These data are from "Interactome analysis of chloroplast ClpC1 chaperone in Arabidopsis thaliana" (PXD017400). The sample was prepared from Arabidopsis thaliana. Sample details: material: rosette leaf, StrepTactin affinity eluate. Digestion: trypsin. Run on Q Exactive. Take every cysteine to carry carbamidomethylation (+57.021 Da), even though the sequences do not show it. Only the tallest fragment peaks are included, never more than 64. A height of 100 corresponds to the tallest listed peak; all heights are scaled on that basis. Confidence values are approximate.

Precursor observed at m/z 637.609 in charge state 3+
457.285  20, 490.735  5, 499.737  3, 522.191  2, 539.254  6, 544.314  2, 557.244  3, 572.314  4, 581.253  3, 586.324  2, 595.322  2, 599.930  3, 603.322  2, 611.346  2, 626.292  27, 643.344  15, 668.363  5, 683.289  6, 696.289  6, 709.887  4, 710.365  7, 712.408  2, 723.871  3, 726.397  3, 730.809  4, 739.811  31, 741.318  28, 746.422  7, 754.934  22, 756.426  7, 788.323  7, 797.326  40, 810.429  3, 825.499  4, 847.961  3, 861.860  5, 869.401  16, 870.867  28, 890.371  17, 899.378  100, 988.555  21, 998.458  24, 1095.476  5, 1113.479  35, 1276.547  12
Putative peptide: IGFDSDYDEKDSSYNR
Match confidence: 0.75
Alternatives: anything else (0.25)
Annotation: 499.737 y8^2, 539.254 y4, 557.244 y9^2, 626.292 y5, 696.289 y11^2, 730.809 y12-H2O^2, 739.811 y12^2, 741.318 y6, 788.323 y13-H2O^2, 797.326 y13^2, 861.860 y14-H2O^2, 869.401 y7, 870.867 y14^2, 890.371 y15-H2O^2, 899.378 y15^2, 998.458 y8, 1095.476 y9-H2O, 1113.479 y9, 1276.547 y10